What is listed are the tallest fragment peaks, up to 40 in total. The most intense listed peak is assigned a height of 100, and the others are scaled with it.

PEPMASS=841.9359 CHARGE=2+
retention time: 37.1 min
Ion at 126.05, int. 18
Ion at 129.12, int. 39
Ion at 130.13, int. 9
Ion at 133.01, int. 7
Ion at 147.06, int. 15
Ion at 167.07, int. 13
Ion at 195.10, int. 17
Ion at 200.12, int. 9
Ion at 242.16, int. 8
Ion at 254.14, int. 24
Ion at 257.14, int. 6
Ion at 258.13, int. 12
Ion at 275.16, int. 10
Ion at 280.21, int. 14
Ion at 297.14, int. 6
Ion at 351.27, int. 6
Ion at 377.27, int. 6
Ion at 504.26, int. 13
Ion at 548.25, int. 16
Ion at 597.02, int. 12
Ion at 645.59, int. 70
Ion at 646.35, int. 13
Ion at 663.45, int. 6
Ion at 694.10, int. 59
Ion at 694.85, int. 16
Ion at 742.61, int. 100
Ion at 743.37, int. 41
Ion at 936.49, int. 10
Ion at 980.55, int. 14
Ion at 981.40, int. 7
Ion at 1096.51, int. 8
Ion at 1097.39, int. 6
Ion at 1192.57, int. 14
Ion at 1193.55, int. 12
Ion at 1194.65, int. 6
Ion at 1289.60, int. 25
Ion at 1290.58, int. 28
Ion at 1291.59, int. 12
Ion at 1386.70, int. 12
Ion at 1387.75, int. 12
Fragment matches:
y1-H2O	129.12
y1	147.06
b2	200.12
y2-H2O	257.14
y2-NH3	258.13
y2	275.16
b3-NH3	280.21
b3	297.14
b4-NH3	377.27
y4	548.25
y10 2+	597.02
y11 2+	645.59
y5	663.45
y12 2+	694.10
y13 2+	742.61
y8	980.55
y8 isotope	981.40
y10	1192.57
y10 isotope	1193.55
y11	1289.60
y12	1386.70
y12 isotope	1387.75
Top candidate: AKPPPPDAFVDC[+57.0215]LQK
Chance of being right: 99%
Modified residues: carbamidomethylation on C12; Chemical formula: C76H119N19O22S; Stretches of unproven order: A1-K2, P6-D7, A8-V10, C12-L13

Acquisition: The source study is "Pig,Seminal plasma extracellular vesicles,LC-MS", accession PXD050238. The biological source of the sample is Sus scrofa domesticus. Sample conditions: strain: Yorkshire; material: seminal plasma extracellular vesicles; extract: ultracentrifugation-isolated vesicles, urea lysis, FASP trypsin digest. Proteolysis was carried out with trypsin. Mass spectrometer: Orbitrap Fusion. Fragmentation method: HCD. MS2 resolution: low (0.5 m/z tolerance).